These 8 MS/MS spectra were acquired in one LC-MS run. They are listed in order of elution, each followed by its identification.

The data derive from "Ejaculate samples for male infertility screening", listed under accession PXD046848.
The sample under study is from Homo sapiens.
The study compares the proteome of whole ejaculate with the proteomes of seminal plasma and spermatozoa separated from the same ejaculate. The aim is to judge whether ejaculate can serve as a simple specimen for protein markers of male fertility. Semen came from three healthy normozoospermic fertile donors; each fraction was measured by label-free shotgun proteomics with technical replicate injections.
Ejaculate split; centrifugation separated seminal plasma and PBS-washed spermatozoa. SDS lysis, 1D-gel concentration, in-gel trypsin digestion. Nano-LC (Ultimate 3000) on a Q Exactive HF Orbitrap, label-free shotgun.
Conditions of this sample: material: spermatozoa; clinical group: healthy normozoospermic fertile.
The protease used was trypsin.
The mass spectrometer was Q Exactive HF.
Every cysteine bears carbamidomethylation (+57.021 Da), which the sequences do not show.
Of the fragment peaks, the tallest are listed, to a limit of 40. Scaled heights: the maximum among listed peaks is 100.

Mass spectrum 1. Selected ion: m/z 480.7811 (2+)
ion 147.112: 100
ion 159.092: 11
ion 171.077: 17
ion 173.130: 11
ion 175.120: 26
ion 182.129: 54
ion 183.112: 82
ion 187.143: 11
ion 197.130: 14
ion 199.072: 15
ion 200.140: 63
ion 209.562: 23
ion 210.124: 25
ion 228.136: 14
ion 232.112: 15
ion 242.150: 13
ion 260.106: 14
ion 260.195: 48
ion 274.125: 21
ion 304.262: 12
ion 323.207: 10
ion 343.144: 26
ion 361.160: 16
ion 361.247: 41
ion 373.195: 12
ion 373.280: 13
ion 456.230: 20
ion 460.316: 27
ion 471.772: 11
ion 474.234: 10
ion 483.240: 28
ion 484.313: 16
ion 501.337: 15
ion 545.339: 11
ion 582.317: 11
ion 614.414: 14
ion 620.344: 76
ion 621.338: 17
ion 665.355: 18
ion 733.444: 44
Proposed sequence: QVICVTLK
P(correct): 99%
Protein's organism: Homo sapiens | Residues the ladder does not order: Q1-V2
Matched peaks: 147.112: y1, 260.195: y2, 361.247: y3, 460.316: y4, 620.344: y5, 228.136: b2, 210.124: b2-H2O, 323.207: b3-H2O, 483.240: b4-H2O, 582.317: b5-H2O, 200.140: a2, 471.772: parent-H2O++, 232.112: int CV-CO, 260.106: int CV, 274.125: int IC

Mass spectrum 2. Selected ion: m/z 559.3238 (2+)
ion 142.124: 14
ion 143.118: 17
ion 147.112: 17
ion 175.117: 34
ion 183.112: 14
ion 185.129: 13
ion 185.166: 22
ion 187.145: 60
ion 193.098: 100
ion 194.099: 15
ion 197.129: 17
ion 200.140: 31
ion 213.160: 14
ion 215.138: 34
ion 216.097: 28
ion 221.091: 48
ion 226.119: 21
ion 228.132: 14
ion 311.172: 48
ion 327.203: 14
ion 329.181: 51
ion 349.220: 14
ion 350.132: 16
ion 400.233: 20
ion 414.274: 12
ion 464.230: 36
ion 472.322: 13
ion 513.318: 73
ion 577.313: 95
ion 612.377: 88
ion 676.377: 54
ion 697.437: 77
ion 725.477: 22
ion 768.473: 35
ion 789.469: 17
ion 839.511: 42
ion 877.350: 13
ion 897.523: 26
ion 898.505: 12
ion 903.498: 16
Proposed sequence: LTNLVIAM(+15.99)AR
P(correct): 99%
Protein's organism: Homo sapiens | Residues the ladder does not order: L1-T2, A7-A9
Matched peaks: 175.117: y1, 464.230: y4, 577.313: y5, 676.377: y6, 789.469: y7, 903.498: y8, 215.138: b2, 329.181: b3, 612.377: y6-CH4SO, 839.511: y8-CH4SO, 197.129: b2-H2O, 311.172: b3-H2O, 187.145: a2, 327.203: int NLV

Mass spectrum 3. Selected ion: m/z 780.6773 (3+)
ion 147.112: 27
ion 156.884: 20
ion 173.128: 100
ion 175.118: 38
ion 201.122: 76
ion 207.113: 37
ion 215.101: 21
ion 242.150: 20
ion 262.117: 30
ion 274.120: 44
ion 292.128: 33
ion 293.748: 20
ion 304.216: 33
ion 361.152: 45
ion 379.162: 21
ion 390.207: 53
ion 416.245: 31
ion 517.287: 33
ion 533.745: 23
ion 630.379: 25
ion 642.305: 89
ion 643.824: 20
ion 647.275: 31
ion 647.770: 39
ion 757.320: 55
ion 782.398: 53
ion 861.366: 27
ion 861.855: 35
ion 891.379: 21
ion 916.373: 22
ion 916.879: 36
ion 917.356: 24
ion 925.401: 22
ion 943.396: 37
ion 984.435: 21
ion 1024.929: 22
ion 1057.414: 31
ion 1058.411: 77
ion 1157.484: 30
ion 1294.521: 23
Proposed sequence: GSFSIQYTYHVDANDHDQSR
P(correct): 90%
Protein's organism: Homo sapiens | Residues the ladder does not order: G1-F3, I5-Y9, H10-V11, D12-N14, H16-D17, Q18-S19
Matched peaks: 175.118: y1, 390.207: y3, 642.305: y5, 757.320: y6, 1057.414: y9, 647.275: y11++, 292.128: b3, 379.162: b4, 916.373: y15-NH3++, 274.120: b3-H2O, 361.152: b4-H2O, 916.879: y15-NH3++ iso1

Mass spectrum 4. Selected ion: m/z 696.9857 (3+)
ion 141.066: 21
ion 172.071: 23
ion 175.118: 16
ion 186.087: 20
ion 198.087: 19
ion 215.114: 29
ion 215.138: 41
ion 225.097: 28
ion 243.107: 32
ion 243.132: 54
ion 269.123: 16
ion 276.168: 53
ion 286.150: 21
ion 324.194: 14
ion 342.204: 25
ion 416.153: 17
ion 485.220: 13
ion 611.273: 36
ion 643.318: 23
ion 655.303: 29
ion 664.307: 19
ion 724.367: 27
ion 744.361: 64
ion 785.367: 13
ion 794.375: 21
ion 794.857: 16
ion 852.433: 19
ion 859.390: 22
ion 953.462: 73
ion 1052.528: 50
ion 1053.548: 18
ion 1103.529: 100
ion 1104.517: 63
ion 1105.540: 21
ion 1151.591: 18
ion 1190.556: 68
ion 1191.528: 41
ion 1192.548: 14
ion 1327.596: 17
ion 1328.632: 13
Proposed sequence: AGGGASTPYHSPFDTGYTFR
P(correct): 99%
Protein's organism: Homo sapiens | Residues the ladder does not order: A1-G3, A5-T7, P8-Y9, P12-F13, G16-F19
Matched peaks: 175.118: y1, 643.318: y5, 744.361: y6, 859.390: y7, 1103.529: y9, 1190.556: y10, 1327.596: y11, 664.307: y11++, 794.375: y13++, 186.087: b3, 243.107: b4, 655.303: y11-H2O++, 785.367: y13-H2O++, 225.097: b4-H2O, 215.114: a4, 172.071: int GGG

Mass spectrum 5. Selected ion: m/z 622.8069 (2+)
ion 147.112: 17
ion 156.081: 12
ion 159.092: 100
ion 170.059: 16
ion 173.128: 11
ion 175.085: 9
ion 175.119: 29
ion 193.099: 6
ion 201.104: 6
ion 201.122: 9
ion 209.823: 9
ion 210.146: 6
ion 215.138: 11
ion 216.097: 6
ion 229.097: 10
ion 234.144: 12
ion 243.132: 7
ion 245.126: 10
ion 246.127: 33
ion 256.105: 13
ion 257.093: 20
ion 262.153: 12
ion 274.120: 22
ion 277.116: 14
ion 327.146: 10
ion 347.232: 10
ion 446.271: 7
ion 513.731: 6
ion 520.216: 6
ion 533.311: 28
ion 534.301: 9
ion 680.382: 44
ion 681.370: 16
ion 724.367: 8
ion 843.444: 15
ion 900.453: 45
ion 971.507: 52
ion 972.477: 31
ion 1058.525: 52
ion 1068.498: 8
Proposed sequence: WSAGYFSALSR
P(correct): 99%
Protein's organism: Homo sapiens | Residues the ladder does not order: A8-L9
Matched peaks: 175.119: y1, 262.153: y2, 446.271: y4, 533.311: y5, 680.382: y6, 843.444: y7, 900.453: y8, 971.507: y9, 1058.525: y10, 274.120: b2, 245.126: y2-NH3, 256.105: b2-H2O, 327.146: b3-H2O, 246.127: a2, 159.092: imm. W

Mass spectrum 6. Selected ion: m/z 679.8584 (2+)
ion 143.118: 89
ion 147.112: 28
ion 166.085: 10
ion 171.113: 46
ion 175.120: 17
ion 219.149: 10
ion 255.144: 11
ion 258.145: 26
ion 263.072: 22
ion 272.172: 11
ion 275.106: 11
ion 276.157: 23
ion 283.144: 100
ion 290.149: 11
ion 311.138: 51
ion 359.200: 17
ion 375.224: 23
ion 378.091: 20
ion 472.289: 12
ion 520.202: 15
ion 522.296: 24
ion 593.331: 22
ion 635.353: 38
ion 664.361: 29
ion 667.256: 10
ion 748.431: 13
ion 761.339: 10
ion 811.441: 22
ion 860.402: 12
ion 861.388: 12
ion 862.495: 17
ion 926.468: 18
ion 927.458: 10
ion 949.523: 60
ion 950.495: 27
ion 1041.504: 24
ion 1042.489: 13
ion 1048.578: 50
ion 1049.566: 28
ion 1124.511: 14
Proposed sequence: YFVSNIYLSPR
P(correct): 99%
Protein's organism: Homo sapiens | Residues the ladder does not order: Y1-F2
Matched peaks: 175.120: y1, 272.172: y2, 359.200: y3, 472.289: y4, 635.353: y5, 748.431: y6, 862.495: y7, 949.523: y8, 1048.578: y9, 311.138: b2, 255.144: y2-NH3, 283.144: a2
Another precursor seems to contribute: AVM(+15.99)DDFAAFVEK/2 at m/z 679.82, with 147.112: y1, 171.113: b2, 276.157: y2, 375.224: y3, 522.296: y4, 593.331: y5, 811.441: y7, 926.468: y8

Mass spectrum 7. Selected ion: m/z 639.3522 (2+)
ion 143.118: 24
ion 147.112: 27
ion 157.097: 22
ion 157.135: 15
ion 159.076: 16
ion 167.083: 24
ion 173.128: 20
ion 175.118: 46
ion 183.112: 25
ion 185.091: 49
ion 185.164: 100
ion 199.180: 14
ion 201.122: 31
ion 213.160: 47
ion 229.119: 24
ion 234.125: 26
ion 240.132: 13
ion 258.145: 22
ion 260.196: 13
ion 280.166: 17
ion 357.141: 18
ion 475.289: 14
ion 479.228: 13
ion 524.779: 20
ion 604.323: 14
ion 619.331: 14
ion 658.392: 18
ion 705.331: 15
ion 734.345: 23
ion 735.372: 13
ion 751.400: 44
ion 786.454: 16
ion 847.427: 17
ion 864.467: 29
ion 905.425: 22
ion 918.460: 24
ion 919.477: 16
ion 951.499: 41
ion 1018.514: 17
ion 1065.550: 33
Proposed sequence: VIFALDETELK
P(correct): 99%
Protein's organism: Homo sapiens | Residues the ladder does not order: V1-I2, E7-E9
Matched peaks: 147.112: y1, 260.196: y2, 619.331: y5, 734.345: y6, 847.427: y7, 918.460: y8, 1065.550: y9, 213.160: b2, 1018.514: b9, 185.164: a2

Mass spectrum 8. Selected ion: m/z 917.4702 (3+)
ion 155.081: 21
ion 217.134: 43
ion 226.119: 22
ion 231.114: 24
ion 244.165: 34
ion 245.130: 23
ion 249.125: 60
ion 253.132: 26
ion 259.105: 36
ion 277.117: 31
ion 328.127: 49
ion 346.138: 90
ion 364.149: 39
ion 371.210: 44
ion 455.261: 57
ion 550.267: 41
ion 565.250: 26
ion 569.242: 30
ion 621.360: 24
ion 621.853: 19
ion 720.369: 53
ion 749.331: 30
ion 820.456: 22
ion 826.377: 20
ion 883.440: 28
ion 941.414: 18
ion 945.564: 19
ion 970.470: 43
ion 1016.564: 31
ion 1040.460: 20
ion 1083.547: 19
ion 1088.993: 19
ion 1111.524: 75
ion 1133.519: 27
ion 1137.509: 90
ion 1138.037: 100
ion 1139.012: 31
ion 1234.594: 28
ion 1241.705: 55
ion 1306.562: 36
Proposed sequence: NQQGHPSPPPAPGPFPQATLYLPNPK
P(correct): 90%
Protein's organism: Homo sapiens | Residues the ladder does not order: N1-H5, P6-S7, P8-A11, P12-F15, P16-Q17, A18-L22, P23-N24, P25-K26
Matched peaks: 244.165: y2, 455.261: y4, 1016.564: y9, 1241.705: y11, 621.360: y11++, 820.456: y15++, 565.250: b5, 749.331: b7, 1111.524: b11, 226.119: int APG
Another precursor seems to contribute: EFSLPPCVDEKDVTYSYGLGSCVK/3 at m/z 917.43, with 277.117: b2, 364.149: b3, 550.267: y5, 720.369: y7, 970.470: y9